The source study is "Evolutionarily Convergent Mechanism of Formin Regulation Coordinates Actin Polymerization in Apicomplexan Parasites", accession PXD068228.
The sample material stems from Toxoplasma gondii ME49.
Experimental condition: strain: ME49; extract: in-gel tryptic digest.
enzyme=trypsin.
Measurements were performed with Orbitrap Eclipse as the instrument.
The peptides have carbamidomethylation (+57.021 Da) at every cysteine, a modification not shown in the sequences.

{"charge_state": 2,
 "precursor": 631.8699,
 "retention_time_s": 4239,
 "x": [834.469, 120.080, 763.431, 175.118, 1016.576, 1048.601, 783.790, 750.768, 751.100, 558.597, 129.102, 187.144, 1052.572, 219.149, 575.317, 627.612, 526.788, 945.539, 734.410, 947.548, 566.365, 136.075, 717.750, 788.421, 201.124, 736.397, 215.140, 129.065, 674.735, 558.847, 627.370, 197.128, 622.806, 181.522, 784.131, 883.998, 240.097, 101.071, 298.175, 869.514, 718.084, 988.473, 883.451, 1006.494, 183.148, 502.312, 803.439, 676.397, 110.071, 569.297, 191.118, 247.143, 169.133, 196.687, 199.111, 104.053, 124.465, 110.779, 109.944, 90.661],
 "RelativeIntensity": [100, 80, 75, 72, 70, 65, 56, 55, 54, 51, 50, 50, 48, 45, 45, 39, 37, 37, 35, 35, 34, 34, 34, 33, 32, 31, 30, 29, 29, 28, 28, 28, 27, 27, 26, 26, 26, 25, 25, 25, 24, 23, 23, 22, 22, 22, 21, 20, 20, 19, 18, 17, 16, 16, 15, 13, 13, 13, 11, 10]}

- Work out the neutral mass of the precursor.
  From (m/z − 1.00728) × 2 we get 1261.725 Da.

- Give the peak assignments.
  175.118 y1
676.397 y6
763.431 y7
834.469 y8
947.548 y9
1048.601 y10
575.317 y11++
215.140 b2
197.128 b2-H2O
298.175 b3-H2O
187.144 a2

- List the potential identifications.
  LTTLASTLSLSR
Confidence in the match: very strong, 99%